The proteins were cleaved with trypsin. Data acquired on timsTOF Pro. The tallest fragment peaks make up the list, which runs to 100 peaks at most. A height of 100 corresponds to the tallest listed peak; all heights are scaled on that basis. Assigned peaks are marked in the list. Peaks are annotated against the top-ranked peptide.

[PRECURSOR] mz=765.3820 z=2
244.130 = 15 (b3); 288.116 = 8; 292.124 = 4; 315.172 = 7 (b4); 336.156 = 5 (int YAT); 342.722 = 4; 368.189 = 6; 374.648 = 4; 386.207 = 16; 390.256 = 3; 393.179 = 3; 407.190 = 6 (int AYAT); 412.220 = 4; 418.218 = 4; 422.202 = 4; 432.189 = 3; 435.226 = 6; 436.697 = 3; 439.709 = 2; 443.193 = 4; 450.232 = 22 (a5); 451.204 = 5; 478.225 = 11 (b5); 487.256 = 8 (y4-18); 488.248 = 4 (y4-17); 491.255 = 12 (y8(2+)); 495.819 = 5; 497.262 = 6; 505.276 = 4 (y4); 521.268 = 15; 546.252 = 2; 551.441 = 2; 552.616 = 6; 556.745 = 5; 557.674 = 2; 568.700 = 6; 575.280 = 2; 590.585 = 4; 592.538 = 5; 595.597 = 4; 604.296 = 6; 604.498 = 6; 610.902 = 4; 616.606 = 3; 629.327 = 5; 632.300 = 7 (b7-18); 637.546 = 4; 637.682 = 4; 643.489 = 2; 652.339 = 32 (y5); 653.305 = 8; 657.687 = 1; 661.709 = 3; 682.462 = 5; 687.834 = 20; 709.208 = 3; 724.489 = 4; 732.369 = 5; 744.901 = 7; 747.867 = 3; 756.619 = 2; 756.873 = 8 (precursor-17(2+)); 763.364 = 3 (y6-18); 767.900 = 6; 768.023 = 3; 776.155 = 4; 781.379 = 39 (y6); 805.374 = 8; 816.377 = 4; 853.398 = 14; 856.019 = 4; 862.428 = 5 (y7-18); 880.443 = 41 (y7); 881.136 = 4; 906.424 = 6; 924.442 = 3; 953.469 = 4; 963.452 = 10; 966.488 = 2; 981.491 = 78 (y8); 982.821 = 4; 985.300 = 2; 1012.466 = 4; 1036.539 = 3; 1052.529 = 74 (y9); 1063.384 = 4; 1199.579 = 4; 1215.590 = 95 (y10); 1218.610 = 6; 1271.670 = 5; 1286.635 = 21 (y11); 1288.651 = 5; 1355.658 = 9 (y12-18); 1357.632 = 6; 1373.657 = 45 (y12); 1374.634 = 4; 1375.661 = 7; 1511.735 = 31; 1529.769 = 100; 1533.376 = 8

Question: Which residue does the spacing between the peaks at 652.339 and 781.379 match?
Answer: The match is glutamate (E): gap 129.040, residue mass 129.043.

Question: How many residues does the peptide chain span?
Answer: Length: 14 residues.

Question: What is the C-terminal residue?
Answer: Lysine [K].

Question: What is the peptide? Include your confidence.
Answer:
- GVSAYATVEFDSRK - high, 99%

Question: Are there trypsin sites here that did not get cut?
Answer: 1, on the C-terminal side of R13.

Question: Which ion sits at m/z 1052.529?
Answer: m/z 1052.529 is due to y9, that is, the last 9 residues (ATVEFDSRK), charge 1+.

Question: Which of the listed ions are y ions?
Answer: y4, y5, y6, y7, y8, y9, y10, y11 and y12.

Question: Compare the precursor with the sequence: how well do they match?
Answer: Calculated m/z 765.3834 implies an error of -1.8 ppm.